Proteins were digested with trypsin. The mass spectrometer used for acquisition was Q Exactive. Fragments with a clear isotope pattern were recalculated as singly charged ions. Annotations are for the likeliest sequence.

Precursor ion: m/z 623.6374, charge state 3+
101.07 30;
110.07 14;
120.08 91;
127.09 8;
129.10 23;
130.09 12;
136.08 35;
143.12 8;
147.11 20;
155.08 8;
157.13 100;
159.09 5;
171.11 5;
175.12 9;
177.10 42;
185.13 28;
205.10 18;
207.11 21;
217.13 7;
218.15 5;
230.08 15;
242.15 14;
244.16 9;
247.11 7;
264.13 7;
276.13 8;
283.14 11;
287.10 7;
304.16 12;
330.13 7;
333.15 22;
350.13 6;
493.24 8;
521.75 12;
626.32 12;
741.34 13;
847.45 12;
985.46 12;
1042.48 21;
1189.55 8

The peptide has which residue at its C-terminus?
Lysine, K.

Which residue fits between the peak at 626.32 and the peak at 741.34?
That is a gap of 115.02, so it matches aspartate (D) (residue mass 115.03).

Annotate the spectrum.
y1+ +K = 147.11, y2+ +A = 218.15, y6+ = 626.32, y7+ +D = 741.34, y9+ +PF = 985.46, y9++ = 493.24, y10+ +G = 1042.48, y10++ = 521.75, y11+ +F = 1189.55, b2+ +AI = 185.13, b3+ +G = 242.15, y1-H2O+ = 129.10, y1-NH3+ = 130.09, a2+ = 157.13, GP-CO internal = 127.09, IG-CO internal = 143.12, GP internal = 155.08, IG internal = 171.11, GF-CO internal = 177.10, GF internal = 205.10, FQ internal = 276.13, GFQ internal = 333.15, imm. Q = 101.07, imm. H = 110.07, imm. F = 120.08, imm. Y = 136.08

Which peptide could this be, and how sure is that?
AIGFQYFGPFDGHDVAK (high)